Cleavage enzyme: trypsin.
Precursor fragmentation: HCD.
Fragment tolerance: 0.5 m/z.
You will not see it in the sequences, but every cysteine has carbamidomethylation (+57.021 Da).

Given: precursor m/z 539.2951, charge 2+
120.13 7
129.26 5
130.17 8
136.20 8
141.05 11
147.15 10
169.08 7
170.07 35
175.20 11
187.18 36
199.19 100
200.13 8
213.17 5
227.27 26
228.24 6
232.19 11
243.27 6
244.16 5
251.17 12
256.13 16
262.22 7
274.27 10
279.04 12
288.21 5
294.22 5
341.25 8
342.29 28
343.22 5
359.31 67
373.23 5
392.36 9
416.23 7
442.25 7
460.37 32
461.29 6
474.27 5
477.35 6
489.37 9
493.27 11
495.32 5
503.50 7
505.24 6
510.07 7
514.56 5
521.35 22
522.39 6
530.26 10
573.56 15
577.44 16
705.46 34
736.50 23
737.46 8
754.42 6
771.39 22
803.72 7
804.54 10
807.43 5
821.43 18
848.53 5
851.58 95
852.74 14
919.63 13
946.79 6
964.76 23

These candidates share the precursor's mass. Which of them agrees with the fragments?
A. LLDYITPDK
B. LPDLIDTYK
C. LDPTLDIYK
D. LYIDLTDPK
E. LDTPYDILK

A = LLDYITPDK.

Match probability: 99%
Identified fragments:
129.26 → y1-H2O
130.17 → y1-NH3
136.20 → immonium Y
147.15 → y1
199.19 → a2
227.27 → b2
262.22 → y2
341.25 → y3-H2O
342.29 → b3
359.31 → y3
442.25 → y4-H2O
460.37 → y4
461.29 → y4 isotope
477.35 → a4
505.24 → b4
530.26 → prec-H2O^2
573.56 → y5
736.50 → y6
737.46 → y6 isotope
851.58 → y7
852.74 → y7 isotope